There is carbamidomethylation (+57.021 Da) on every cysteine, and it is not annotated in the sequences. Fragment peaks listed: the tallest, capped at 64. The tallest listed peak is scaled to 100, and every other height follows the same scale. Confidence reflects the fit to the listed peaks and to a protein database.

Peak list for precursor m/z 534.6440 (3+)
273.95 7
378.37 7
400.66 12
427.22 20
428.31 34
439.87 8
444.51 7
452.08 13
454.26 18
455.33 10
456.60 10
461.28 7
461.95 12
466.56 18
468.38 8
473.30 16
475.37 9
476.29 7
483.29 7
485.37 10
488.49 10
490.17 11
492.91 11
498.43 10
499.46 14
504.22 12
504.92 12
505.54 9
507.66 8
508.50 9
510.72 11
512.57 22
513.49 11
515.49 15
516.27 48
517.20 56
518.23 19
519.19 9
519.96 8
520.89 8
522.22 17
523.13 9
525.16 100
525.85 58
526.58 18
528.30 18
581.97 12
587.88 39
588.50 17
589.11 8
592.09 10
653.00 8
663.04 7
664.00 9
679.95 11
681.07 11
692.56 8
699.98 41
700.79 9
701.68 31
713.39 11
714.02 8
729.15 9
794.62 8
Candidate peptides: {"RP(+15.99)RP(+15.99)RPRPP(+15.99)RP(+15.99)R": 0.10, "RP(+15.99)RP(+15.99)RP(+15.99)RP(+15.99)PRPR": 0.10, "RP(+15.99)RP(+15.99)RP(+15.99)RPPRP(+15.99)R": 0.10, "RP(+15.99)RPRPRP(+15.99)P(+15.99)RP(+15.99)R": 0.10}
These differ only in where the modification sits.
Peak assignments (best match):
y7++	454.26

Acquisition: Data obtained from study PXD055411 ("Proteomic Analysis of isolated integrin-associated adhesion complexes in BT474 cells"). The specimen is from Homo sapiens. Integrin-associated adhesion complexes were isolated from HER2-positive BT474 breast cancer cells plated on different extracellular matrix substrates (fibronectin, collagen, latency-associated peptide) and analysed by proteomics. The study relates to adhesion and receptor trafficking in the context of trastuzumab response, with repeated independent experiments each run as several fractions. Sample conditions: strain: BT474; material: isolated integrin-associated adhesion complexes. The spectra were recorded on LTQ FT. MS2 resolution: low (0.5 m/z tolerance).